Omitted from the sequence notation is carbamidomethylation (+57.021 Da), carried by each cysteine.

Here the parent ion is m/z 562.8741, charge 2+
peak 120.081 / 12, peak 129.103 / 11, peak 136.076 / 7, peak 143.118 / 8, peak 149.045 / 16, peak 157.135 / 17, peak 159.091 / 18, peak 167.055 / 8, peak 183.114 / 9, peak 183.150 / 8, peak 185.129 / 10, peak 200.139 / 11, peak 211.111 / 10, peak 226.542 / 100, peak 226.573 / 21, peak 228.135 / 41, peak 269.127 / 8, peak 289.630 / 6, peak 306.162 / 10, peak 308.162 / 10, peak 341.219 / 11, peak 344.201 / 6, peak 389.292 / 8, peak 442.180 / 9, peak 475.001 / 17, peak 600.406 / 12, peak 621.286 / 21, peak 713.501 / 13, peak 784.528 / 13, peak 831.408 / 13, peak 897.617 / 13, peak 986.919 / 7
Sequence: LNLALVQILK (prob. 90%)
Monoisotopic mass: 1123.7329 Da
Precursor mass error: +0.7 ppm
Matched intensity: 28%
Bond coverage: 4 of 9
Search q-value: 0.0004
Observed mass: 1123.734 Da
Residues the ladder does not order: L1-N2, V6-K10
Annotated peaks:
y1-18: 129.103
a2: 200.139
b2-17: 211.111
b2: 228.135
b3: 341.219
y5: 600.406
y6: 713.501
y7: 784.528
y8: 897.617

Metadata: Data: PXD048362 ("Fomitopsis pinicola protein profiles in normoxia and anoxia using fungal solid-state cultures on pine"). Species sampled: Fomitopsis pinicola. Digested with trypsin. Measured on Orbitrap Exploris 480.